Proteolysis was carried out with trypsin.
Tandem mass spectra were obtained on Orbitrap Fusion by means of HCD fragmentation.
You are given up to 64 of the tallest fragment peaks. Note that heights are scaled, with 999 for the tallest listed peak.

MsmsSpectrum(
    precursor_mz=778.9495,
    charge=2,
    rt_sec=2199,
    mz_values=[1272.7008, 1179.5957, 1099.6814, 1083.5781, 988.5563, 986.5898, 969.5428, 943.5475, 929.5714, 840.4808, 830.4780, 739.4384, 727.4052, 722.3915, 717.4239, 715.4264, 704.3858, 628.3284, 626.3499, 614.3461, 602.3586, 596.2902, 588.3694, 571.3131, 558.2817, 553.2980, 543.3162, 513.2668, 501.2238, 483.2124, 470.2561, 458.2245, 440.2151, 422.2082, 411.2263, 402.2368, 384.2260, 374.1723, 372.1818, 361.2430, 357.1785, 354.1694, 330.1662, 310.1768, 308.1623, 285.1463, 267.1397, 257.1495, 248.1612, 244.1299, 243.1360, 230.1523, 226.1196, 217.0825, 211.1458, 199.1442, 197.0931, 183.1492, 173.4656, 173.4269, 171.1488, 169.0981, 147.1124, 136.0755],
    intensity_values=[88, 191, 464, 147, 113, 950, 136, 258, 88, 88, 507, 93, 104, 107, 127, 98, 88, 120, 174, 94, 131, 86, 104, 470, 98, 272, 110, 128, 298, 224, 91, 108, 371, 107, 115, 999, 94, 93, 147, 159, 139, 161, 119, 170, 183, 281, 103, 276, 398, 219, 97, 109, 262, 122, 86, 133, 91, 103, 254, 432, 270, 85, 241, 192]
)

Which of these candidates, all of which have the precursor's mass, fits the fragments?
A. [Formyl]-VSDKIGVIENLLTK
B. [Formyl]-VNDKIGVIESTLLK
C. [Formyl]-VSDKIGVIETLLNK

A. b and y ions matched to peaks: 16 for A, 3 for B and 13 for C.

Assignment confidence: 0.90
Annotated peaks: {"y1": 147.1124, "b2-H2O": 197.0931, "y2-H2O": 230.1523, "y2": 248.1612, "internal IEN": 357.1785, "y3": 361.2430, "b4-H2O": 440.2151, "b4": 458.2245, "a5": 543.3162, "b5-H2O": 553.2980, "b5": 571.3131, "y5": 588.3694, "b6": 628.3284, "y13++": 715.4264, "y6": 717.4239, "b7": 727.4052, "b8": 840.4808, "y8": 929.5714, "b9": 969.5428, "y9": 986.5898, "b10": 1083.5781, "y10": 1099.6814}